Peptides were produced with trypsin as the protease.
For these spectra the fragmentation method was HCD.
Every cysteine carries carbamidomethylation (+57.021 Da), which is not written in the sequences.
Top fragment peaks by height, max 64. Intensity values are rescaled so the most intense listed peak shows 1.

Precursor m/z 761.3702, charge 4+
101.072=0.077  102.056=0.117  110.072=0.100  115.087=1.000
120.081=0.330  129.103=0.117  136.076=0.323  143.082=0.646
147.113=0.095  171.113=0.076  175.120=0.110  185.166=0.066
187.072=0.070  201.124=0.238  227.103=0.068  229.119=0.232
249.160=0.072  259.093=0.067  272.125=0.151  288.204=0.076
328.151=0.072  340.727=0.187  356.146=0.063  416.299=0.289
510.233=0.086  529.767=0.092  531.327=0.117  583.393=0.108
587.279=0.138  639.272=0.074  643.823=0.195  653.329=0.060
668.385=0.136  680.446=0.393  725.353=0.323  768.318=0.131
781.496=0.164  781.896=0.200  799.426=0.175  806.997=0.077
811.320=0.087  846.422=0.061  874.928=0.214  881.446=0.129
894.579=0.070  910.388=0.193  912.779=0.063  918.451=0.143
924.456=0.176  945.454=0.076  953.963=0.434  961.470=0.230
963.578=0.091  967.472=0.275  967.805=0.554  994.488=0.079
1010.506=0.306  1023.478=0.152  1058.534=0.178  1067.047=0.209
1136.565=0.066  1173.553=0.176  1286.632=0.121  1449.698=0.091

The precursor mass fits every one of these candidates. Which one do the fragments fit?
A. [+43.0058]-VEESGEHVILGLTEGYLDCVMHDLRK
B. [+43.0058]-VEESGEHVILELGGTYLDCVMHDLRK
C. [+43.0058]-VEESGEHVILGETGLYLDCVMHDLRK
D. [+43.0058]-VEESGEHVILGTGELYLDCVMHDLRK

D, which is [+43.0058]-VEESGEHVILGTGELYLDCVMHDLRK.

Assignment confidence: 0.99
Peak assignments: 102.056 -> imm. E; 110.072 -> imm. H; 115.087 -> a1; 129.103 -> y1-H2O; 136.076 -> imm. Y; 143.082 -> b1; 147.113 -> y1; 171.113 -> internal LG; 187.072 -> internal GE; 201.124 -> internal LD-CO; 229.119 -> internal LD; 259.093 -> internal EE; 272.125 -> b2; 416.299 -> y3; 529.767 -> y8++; 531.327 -> y4; 587.279 -> y9++; 643.823 -> y10++; 668.385 -> y5; 725.353 -> y11++; 781.896 -> y12++; 799.426 -> y6; 811.320 -> b7; 846.422 -> y13++; 874.928 -> y14++; 881.446 -> y23+++; 910.388 -> b8; 924.456 -> y24+++; 945.454 -> y16-NH3++; 953.963 -> y16++; 967.472 -> y25+++; 967.805 -> y25+++ 13C; 1010.506 -> y17++; 1023.478 -> b9; 1058.534 -> y8; 1067.047 -> y18++; 1136.565 -> b10; 1173.553 -> y9; 1286.632 -> y10; 1449.698 -> y11